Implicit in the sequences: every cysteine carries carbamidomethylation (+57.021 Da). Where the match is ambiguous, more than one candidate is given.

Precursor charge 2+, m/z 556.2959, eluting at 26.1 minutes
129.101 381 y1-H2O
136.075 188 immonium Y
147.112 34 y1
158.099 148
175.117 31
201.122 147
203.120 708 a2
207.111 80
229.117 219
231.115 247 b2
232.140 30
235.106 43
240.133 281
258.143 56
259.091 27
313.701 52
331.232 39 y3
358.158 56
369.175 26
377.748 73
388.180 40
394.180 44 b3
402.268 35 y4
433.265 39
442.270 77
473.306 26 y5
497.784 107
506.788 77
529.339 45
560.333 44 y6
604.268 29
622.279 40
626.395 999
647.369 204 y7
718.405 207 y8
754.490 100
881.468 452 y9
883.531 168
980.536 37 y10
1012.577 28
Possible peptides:
* MVYASSAAAIK | 0.99
Chemical formula: C49H82N12O15S
Calculated mass: 1110.5743 Da
Precursor error: +2.6 ppm
Explained intensity: 47%
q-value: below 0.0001
Organism: Caenorhabditis elegans
Precursor neutral mass: 1110.577 Da

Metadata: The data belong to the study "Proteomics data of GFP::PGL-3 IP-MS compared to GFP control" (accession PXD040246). Organism of origin: Caenorhabditis elegans. Recorded for this sample: material: embryos; treatment: heat stress (26 °C); extract: GFP-Trap immunoprecipitation. Peptides were produced with trypsin as the protease. The instrument in this experiment was Orbitrap Exploris 480; ions were fragmented by HCD.